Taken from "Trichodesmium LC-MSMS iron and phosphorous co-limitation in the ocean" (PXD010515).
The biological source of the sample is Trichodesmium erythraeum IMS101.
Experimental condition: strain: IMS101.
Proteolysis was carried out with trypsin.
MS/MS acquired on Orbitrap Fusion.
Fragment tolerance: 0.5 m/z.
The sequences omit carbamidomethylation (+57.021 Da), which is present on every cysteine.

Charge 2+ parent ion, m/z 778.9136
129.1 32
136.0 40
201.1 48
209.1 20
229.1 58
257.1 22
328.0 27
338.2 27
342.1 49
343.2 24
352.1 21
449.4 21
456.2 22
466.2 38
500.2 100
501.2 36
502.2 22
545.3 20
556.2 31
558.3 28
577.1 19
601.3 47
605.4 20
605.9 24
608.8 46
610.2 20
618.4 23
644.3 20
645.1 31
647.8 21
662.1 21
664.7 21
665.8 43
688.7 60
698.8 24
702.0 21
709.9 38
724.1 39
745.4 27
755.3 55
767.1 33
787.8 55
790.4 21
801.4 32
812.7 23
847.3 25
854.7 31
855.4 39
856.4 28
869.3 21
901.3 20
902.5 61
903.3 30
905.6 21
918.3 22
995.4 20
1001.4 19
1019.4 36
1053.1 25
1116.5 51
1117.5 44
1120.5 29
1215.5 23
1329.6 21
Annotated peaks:
500.2 → y4
601.3 → y5
801.4 → y7
902.5 → y8
1001.4 → y9
1116.5 → y10
1215.5 → y11
664.7 → y12++
229.1 → b2
342.1 → b3
556.2 → b5
129.1 → y1-H2O
257.1 → y2-H2O
201.1 → a2
501.2 → y4 isotope
903.3 → y8 isotope
1117.5 → y10 isotope
Candidates, best first:
- EVIVDVTAETPQQK, probability 99%
PTMs: none | Formula: C67H113N17O25 | Explained intensity: 35% | Bond coverage: 8 of 13 | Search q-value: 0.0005 | Species: Trichodesmium erythraeum